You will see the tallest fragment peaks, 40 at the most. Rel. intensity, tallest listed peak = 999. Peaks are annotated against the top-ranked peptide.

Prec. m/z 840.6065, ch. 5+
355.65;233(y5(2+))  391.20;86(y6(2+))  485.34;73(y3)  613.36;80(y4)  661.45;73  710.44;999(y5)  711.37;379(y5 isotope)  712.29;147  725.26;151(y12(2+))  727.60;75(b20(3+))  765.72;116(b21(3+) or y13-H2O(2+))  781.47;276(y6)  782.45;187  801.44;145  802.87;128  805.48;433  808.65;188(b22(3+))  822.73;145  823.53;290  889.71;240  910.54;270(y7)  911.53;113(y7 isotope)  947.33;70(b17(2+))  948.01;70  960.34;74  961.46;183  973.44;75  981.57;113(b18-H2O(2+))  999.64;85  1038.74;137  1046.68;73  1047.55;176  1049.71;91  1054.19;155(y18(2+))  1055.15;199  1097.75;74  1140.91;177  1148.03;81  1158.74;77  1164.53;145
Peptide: NPFNKPNIETGENHN(deam)GQSISNENDVKPISIEAPQFYR
Probability: 20%
Not ruled out: N(deam)PFNKPNIETGENHNGQSISNENDVKPISIEAPQFYR 20%; NPFN(deam)KPNIETGENHNGQSISNENDVKPISIEAPQFYR 10%; NPFNKPN(deam)IETGENHNGQSISNENDVKPISIEAPQFYR 10%
The peaks do not settle the modification site.

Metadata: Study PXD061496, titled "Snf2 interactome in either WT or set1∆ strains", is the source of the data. Sample species: Saccharomyces cerevisiae. Sample conditions: material: Snf2-GFP affinity purification; extract: GFP nanobody pull-down, in-gel trypsin digest. Digest: trypsin. The instrument in this experiment was Orbitrap Fusion. Fragment tolerance: 0.5 m/z.